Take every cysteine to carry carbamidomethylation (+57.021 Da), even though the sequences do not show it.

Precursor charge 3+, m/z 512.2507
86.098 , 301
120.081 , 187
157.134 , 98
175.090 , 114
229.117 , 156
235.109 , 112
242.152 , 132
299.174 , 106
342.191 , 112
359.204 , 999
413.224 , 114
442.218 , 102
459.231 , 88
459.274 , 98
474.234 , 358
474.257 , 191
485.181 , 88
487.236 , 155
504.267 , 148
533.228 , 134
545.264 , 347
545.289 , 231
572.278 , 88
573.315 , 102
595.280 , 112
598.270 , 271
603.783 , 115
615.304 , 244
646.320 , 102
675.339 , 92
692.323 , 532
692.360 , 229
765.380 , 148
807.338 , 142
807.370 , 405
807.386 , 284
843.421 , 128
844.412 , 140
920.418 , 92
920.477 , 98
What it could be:
  AMGNLQIDFADPSR (very high)
PTMs: none; Theoretical neutral mass: 1533.7246 Da; Cleavages seen: 7 of 13; Precursor neutral mass: 1533.730 Da
Annotated peaks: L/I immonium (86.098) | F immonium (120.081) | a2 (175.090) | int LQ (242.152) | y3 (359.204) | y4 (474.234) | b5 (487.236) | y5 (545.264) | b6-NH3 (598.270) | b6 (615.304) | y6 (692.323) | y7 (807.370)

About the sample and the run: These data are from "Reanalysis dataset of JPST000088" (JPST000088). The sample was obtained from Homo sapiens. Digestion protease: trypsin. The spectra were recorded on TripleTOF 5600.